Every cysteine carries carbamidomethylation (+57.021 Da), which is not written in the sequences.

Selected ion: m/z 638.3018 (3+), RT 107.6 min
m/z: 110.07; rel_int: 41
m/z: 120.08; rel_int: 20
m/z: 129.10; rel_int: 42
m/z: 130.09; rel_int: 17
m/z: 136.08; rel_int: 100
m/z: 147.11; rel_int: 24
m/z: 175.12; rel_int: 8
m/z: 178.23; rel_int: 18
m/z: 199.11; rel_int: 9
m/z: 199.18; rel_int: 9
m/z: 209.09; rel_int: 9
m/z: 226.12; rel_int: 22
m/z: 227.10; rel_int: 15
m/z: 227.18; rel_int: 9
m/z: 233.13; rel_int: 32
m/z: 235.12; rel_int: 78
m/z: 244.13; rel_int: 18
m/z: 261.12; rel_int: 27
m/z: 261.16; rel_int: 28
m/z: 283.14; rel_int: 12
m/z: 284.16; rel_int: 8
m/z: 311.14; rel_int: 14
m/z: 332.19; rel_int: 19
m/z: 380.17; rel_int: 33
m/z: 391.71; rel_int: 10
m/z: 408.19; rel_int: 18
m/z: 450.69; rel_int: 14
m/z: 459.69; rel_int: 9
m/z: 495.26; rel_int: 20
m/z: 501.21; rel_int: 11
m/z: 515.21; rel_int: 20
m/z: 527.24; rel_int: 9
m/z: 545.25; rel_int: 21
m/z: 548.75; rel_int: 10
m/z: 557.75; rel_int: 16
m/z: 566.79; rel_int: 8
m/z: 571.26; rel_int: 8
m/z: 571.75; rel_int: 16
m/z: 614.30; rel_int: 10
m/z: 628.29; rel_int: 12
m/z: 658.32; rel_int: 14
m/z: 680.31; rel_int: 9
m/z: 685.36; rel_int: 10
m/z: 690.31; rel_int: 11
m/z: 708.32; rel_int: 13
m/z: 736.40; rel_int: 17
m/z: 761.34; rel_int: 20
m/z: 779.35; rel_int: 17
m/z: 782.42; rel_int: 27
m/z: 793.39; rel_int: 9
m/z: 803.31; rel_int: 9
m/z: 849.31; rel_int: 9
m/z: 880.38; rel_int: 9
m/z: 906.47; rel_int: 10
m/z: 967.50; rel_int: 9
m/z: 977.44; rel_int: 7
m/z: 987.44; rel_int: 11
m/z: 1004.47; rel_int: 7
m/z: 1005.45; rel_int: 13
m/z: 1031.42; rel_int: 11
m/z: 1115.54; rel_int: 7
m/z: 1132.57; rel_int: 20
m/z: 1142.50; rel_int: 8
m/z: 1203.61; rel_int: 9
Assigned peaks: 147.11 y1+ +K | 261.16 y2+ +N | 332.19 y3+ +A | 495.26 y4+ +Y | 658.32 y5+ +Y | 235.12 b2+ +HP | 545.25 b4+ +YF | 708.32 b5+ +Y | 779.35 b6+ +A | 515.21 b8++ +PE[+23.9581] | 1142.50 b9+ +L | 571.75 b9++ | 628.29 b10++ +L | 129.10 y1-H2O+ | 130.09 y1-NH3+ | 244.13 y2-NH3+ | 380.17 b3-H2O+ | 527.24 b4-H2O+ | 690.31 b5-H2O+ | 761.34 b6-H2O+ | 199.18 int. LL-CO | 227.18 int. LL | 233.13 int. PY-CO | 261.12 int. PY | 283.14 int. YF-CO | 311.14 int. YF | 408.19 int. PYF | 571.26 int. PYFY | 110.07 imm(H) | 120.08 imm(F) | 136.08 imm(Y)
Top candidate: HPYFYAPELLYYANK, carrying an aluminium ion in place of three protons (+23.958 Da) at an undetermined site (90%)
Source protein: Albumin (ALB, P02769) | Protein positions: 169-183 | Protein's organism: Bos taurus | Neutral mass: 1911.884 Da

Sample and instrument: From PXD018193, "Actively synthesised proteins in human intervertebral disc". In terms of species, the sample is from Homo sapiens. Conditions of this sample: material: annulus fibrosus; clinical group: adolescent idiopathic scoliosis (young, non-degenerated); treatment: ex vivo explant culture with heavy arginine and lysine in hypoxia (1% oxygen); time: 7 days; medium: arginine- and lysine-free alpha-MEM with 10% dialysed FBS, Arg6 and Lys4. Cleavage enzyme: trypsin. Peptides were fragmented with HCD and the spectra were recorded on Orbitrap Fusion Lumos.